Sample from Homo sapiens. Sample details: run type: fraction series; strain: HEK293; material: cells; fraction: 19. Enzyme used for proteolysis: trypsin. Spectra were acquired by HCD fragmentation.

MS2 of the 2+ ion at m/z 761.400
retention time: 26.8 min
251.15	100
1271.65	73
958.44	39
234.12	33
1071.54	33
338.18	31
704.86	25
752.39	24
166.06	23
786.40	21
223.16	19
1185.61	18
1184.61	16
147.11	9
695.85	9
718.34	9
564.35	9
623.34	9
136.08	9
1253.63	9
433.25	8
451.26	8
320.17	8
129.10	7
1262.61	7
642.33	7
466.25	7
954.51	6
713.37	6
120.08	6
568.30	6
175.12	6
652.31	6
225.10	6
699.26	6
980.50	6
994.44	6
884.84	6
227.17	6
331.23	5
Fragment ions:
ion	m/z
y1 +K	147.11
y3 +AI	331.23
y5 +YQ[Deamidated]	623.34
y6 +Y	786.40
y8 +GD	958.44
y9 +L	1071.54
y10 +L	1184.61
y11 +S	1271.65
y12^2 +H	704.86
b2 +LH	251.15
b3 +S	338.18
b4 +L	451.26
b5 +L	564.35
b11	1262.61
y1-H2O	129.10
y11-H2O	1253.63
y12-H2O^2	695.85
b3-H2O	320.17
b4-H2O	433.25
a2	223.16
parent-H2O^2	752.39
int(HS)	225.10
int(LL)	227.17
Imm-Y	136.08
Proposed peptide: LHSLLGDYYQ[Deamidated]AIK (confident, 99%)
Mods: deamidation on Q10 | Calculated mass: 1520.7875 Da | Bond coverage: 10 of 12 | Organism: Homo sapiens